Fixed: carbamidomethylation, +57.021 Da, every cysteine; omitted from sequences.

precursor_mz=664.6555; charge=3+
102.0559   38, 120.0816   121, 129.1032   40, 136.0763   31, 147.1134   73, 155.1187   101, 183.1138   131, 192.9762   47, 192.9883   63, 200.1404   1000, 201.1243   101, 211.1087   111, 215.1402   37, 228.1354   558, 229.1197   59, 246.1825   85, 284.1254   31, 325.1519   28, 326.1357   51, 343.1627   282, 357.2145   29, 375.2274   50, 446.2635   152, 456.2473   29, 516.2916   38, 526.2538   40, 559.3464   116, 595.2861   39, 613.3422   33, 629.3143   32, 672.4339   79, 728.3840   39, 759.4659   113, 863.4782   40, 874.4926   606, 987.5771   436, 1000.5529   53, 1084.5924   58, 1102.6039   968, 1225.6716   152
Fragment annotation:
147.1134: y1
246.1825: y2
375.2274: y3
446.2635: y4
559.3464: y5
672.4339: y6
759.4659: y7
874.4926: y8
987.5771: y9
1102.6039: y10
129.1032: y1-H2O
357.2145: y3-H2O
1084.5924: y10-H2O
183.1138: int. SL-H2O
201.1243: int. SL
229.1197: int. LD
102.0559: Imm-E
Possible identities: {"(+43.01)-M(+15.99)DNNRSLDLDSIIAEVK": "very likely"}
Molecular formula: C81H138N24O32S
Bond coverage: 10 of 16
Source protein: Keratin, type II cytoskeletal 1 (KRT1, P04264)
Taxon: Homo sapiens
Precursor neutral mass: 1990.945 Da
Order taken from the database: M1-L7

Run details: This one is from Homo sapiens. Experimental condition: material: saliva; clinical group: healthy. Fragmentation type: HCD.